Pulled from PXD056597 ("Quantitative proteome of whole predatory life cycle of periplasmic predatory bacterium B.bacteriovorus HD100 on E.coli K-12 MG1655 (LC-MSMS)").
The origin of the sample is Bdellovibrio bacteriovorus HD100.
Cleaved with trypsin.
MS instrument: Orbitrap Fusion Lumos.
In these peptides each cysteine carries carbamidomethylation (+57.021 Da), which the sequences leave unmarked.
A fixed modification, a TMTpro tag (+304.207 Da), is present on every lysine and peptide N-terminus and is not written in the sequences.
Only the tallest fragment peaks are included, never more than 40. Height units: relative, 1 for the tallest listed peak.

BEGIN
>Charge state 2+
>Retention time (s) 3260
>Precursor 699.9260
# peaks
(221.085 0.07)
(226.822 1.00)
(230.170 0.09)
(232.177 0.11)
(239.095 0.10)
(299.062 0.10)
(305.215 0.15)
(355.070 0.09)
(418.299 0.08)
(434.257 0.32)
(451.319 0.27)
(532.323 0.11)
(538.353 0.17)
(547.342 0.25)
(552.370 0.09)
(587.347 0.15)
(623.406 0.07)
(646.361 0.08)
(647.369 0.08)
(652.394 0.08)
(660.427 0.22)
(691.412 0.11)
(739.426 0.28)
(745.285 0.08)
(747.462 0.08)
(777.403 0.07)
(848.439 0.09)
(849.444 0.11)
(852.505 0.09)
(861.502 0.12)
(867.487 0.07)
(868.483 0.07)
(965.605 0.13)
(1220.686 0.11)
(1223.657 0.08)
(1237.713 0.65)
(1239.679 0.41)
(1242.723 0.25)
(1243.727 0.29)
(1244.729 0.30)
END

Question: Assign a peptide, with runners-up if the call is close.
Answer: ELLSNSK - 99%

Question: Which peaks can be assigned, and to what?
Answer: b1 434.257, y4 739.426, y1 451.319, b2 547.342, b3 660.427, y2 538.353, intact tag 305.215, y6 965.605, b5 861.502, parent-17(2+) 691.412, y5 852.505, y3 652.394, b4 747.462

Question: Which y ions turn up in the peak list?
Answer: y1, y2, y3, y4, y5 and y6.

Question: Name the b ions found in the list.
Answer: b1, b2, b3, b4 and b5.

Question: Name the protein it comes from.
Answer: Solute-binding protein family 3/N-terminal domain-containing protein (Bd1343, Q6MNB6), residues 53 to 59.